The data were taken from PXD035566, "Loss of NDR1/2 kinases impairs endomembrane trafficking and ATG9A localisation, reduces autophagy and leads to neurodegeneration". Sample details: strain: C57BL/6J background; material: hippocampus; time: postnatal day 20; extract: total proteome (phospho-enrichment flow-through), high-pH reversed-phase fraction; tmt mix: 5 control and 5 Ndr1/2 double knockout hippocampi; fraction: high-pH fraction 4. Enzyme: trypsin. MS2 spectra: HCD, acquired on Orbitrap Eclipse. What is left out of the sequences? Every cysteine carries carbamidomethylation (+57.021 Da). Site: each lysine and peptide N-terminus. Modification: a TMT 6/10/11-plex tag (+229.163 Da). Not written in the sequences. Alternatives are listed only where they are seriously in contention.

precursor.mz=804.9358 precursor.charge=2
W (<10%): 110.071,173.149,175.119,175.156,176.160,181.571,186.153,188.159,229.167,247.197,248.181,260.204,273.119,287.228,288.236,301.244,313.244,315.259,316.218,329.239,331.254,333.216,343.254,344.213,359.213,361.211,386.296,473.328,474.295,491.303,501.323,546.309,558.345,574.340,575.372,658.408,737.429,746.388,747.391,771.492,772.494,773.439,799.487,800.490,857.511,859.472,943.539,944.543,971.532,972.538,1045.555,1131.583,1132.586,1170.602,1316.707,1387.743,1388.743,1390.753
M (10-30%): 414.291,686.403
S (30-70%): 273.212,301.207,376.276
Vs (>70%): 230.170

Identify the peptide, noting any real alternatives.
AISGQLGDM[Oxidation]DK (99%)

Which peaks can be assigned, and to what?
230.17 whole tag, 273.12 internal SGQ, 273.21 a1, 301.21 b1, 376.28 y1, 386.30 a2, 414.29 b2, 473.33 a3, 491.30 y2, 501.32 b3, 558.35 b4, 574.34 y3-CH4SO, 658.41 a5, 686.40 b5, 746.39 y5-CH4SO, 771.49 a6, 799.49 b6, 859.47 y6-CH4SO, 943.54 a8, 971.53 b8, 1131.58 y9-CH4SO

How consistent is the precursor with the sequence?
Calculation gives m/z 804.9370, hence an error of -1.5 ppm.

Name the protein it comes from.
Protein piccolo (Pclo, Q9QYX7), residues 1052 to 1062.